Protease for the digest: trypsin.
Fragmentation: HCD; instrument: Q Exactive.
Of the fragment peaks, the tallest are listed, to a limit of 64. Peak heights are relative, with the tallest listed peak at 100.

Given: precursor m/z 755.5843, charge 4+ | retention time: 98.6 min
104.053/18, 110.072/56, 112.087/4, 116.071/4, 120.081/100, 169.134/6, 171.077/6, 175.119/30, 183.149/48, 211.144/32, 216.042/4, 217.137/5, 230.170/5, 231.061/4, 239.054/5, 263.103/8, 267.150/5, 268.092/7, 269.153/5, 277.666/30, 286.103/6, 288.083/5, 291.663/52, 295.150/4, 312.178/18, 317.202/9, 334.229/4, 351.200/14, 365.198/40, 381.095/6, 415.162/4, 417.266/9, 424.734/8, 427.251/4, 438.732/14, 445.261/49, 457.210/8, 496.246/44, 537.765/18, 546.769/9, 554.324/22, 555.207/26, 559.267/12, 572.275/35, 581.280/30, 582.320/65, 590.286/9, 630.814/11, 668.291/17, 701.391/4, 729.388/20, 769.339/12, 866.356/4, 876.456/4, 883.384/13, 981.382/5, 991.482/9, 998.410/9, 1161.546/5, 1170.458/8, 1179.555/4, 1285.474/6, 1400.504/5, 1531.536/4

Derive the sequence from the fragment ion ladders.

Neutral mass 3018.308 Da (precursor m/z 755.5843, 4+).

y series, C-terminal end first, starting from the mass of water plus a proton (19.018):
y1 175.119: +156.101 = R
y2 312.178: +137.059 = H
y3 555.207: +243.029 = Y(+79.97)
y4 668.291: +113.084 = L/I
y5 769.339: +101.048 = T
y6 883.384: +114.045 = N
y7 998.410: +115.026 = D
y9 1170.458: +172.048 = a gap, perhaps D + G
y10 1285.474: +115.016 = D
y11 1400.504: +115.030 = D
MH+ minus the last y ion: 1618.81 = a stretch that the mass alone does not identify

Take a proton (1.007) as the start and read the b series from the N-terminus:
b1 317.202: +316.195 = S with the terminal +229.16
b2 445.261: +128.059 = Q
b3 582.320: +137.059 = H
b4 729.388: +147.068 = F
b5 876.456: +147.068 = F
b6 991.482: +115.026 = D
b8 1179.555: +188.073 = a gap, perhaps G + M, or S + T

Across the two ladders, b 1179.555 to the complement of y 1400.504: 440.26 = a stretch that the mass alone does not identify

From these steps alone: [+229.1629]-SQHFFD{188.073}{440.26}DD{172.048}DNTLY[+79.9663]HR. I and L are not distinguished.

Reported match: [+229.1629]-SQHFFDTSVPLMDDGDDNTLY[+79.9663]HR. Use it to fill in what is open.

The gap of 188.073 is TS, calculated 188.080.
The gap of 440.26 is VPLM, calculated 440.246.
The gap of 172.048 is GD, calculated 172.048.
Whole peptide: calculated 3018.306 Da, measured 3018.308.

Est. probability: 99%
Matched peaks:
104.053,Imm-M
110.072,Imm-H
112.087,Imm-R-NH3
120.081,Imm-F
175.119,y1
183.149,internal PL-CO
211.144,internal PL
216.042,Imm-Y(ph)
230.170,cleaved tag
231.061,internal DD
263.103,internal FD
288.083,internal DDG
291.663,b3^2+
295.150,y2-NH3
312.178,y2
317.202,b1
365.198,b4^2+
381.095,internal Y[+79.9663]H
417.266,a2
427.251,b2-H2O
438.732,b5^2+
445.261,b2
457.210,internal PLMD
496.246,b6^2+
537.765,b7-H2O^2+
546.769,b7^2+
554.324,a3
555.207,y3
581.280,b8-H2O^2+
582.320,b3
590.286,b8^2+
630.814,b9-H2O^2+
668.291,y4
701.391,a4
729.388,b4
769.339,y5
866.356,y6-NH3
876.456,b5
883.384,y6
981.382,y7-NH3
991.482,b6
998.410,y7
1161.546,b8-H2O
1170.458,y9
1179.555,b8
1285.474,y10
1400.504,y11